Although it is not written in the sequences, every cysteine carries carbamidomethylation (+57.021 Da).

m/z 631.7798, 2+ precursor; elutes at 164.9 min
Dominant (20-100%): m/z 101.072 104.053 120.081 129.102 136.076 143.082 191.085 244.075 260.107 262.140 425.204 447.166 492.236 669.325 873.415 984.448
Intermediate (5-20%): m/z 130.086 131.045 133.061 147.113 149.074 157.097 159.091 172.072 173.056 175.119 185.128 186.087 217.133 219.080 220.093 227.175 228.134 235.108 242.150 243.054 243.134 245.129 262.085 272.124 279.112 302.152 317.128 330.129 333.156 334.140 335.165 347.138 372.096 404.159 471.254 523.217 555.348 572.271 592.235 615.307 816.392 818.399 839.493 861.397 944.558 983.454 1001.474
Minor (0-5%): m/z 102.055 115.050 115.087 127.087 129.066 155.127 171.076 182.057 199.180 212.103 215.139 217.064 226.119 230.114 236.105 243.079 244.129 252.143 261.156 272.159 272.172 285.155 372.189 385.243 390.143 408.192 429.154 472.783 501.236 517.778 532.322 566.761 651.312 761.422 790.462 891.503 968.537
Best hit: (carb)-SMQGFPFYDK (almost certain)
PTMs: carbamylation on the N-terminus
Molecular formula: C58H79N13O17S
Precursor error: +1.0 ppm
Bonds covered: 9 of 9
Protein: U1 small nuclear ribonucleoprotein A (SNRPA, P09012)
Neutral mass: 1261.545 Da
Order not fixed by the main ion series: none
Annotation: 147.113 (y1) | 262.140 (y2) | 425.204 (y3) | 572.271 (y4) | 669.325 (y5) | 335.165 (y5²⁺) | 816.392 (y6) | 873.415 (y7) | 1001.474 (y8) | 501.236 (y8²⁺) | 566.761 (y9²⁺) | 131.045 (b1) | 262.085 (b2) | 390.143 (b3) | 447.166 (b4) | 129.102 (y1-H2O) | 130.086 (y1-NH3) | 244.129 (y2-H2O) | 651.312 (y5-H2O) | 983.454 (y8-H2O) | 984.448 (y8-NH3) | 492.236 (y8-H2O²⁺) | 244.075 (b2-H2O) | 429.154 (b4-H2O) | 186.087 (internal QG) | 217.133 (internal FP-CO) | 245.129 (internal FP) | 260.107 (internal MQ) | 302.152 (internal GFP) | 317.128 (internal MQG) | 333.156 (internal QGF) | 408.192 (internal PFY) | 523.217 (internal PFYD) | 101.072 (imm Q) | 104.053 (imm M) | 120.081 (imm F) | 136.076 (imm Y)

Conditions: The sample was taken from Homo sapiens. Recorded for this sample: material: cells; strain: 143B.TK- and its rho0 derivative (mixed); method: SILAC labelling, Q Exactive; silac mix: rho0 cells versus parental 143B.TK- cells. Cleaved with trypsin. MS2 fragmentation method: HCD.